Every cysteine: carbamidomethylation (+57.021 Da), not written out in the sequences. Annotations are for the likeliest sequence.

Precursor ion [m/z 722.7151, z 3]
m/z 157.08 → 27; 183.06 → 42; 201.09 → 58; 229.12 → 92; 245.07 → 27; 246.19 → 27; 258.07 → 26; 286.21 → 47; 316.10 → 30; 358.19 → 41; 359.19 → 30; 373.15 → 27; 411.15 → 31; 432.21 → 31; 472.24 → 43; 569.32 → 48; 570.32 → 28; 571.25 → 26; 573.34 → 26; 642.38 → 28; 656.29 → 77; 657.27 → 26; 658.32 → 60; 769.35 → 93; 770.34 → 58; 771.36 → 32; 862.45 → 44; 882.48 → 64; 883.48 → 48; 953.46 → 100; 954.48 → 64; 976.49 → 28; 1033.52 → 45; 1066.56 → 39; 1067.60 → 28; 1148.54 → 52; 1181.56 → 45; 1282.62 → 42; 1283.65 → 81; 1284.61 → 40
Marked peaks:
246.19	y2+
432.21	y4+
569.32	y5+
769.35	y7+
882.48	y8+
953.46	y9+
1066.56	y10+
1181.56	y11+
1282.62	y12+
229.12	b2+
358.19	b3+
411.15	b4-H2O+
201.09	a2+
656.29	y6+ or b7+
770.34	y7+ M+1
954.48	y9+ M+1
1067.60	y10+ M+1
Leading candidate: LDEAGLGDITDIAILSHGEVK 0.99
Formula: C94H156N24O34; Share of listed intensity explained: 52%; Bond coverage: 11 of 20; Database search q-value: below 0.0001

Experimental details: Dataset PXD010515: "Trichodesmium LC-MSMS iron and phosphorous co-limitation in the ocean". Material from Trichodesmium erythraeum IMS101 was analysed. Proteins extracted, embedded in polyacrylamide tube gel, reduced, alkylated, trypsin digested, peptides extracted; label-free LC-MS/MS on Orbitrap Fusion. Enzyme used for proteolysis: trypsin. Data were collected on Orbitrap Fusion. Fragment m/z values are accurate only to about 0.5.